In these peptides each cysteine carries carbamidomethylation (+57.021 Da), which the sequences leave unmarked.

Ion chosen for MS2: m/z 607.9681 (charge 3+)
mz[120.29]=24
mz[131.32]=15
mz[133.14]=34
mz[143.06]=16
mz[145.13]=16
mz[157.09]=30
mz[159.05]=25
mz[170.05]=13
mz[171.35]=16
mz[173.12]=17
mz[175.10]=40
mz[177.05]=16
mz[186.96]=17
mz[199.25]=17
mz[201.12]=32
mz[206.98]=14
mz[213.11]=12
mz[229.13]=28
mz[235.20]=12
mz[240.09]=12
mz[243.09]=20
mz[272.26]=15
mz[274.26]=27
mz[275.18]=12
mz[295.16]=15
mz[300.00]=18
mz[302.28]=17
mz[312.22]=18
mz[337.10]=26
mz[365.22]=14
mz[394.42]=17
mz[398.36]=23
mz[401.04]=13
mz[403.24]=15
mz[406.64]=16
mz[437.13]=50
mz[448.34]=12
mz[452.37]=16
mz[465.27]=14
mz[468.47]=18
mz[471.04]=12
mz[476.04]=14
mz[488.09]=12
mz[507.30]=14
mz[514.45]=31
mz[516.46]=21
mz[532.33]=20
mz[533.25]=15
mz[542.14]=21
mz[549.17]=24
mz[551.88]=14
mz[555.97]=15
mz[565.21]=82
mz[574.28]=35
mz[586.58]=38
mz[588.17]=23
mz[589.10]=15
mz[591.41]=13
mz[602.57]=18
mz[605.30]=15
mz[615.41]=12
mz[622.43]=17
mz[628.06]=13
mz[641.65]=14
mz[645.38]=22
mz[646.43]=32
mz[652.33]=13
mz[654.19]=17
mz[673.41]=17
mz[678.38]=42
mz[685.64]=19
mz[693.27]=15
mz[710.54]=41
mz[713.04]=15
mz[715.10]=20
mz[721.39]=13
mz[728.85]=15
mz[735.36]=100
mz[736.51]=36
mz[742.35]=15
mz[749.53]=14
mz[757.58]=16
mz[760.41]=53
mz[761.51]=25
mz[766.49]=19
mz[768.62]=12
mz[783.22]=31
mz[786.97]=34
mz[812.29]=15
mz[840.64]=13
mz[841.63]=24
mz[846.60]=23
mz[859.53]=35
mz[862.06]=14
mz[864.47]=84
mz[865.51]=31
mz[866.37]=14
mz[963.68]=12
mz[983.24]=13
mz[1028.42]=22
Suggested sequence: TAETELDVVEGLQFDR
P(correct): 0.99
Runners-up: n/a
Elemental formula: C78H124N20O30; Calculated monoisotopic mass: 1820.8792 Da; Precursor error: +1.8 ppm; Intensity explained: 32%; Cleavages seen: 12 of 15; Organism: Methylorubrum extorquens; Precursor neutral mass: 1820.882 Da; Residues the ladder does not order: T1-A2, E5-L6, F14-D15
Peak assignments: a2 (145.13), b2 (173.12), y1 (175.10), b3 (302.28), b4 (403.24), y3 (437.13), y4 (565.21), b6 (645.38), y5 (678.38), y12++ (710.54), y6 (735.36), y6 iso1 (736.51), b7-H2O (742.35), b7 (760.41), b7 iso1 (761.51), b8 (859.53), y7 (864.47), y7 iso1 (865.51)

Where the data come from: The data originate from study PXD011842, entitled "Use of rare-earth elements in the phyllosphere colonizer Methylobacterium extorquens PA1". Organism of origin: Methylorubrum extorquens PA1. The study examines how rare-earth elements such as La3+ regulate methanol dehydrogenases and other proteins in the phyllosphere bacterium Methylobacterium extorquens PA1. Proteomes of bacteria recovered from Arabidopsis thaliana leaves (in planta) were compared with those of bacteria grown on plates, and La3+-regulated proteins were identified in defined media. Sample details: strain: PA1; material: bacterial cells. Proteins were cut into peptides with trypsin. Mass spectrometer Orbitrap Fusion, fragmentation HCD. MS2 resolution: low (0.5 m/z tolerance).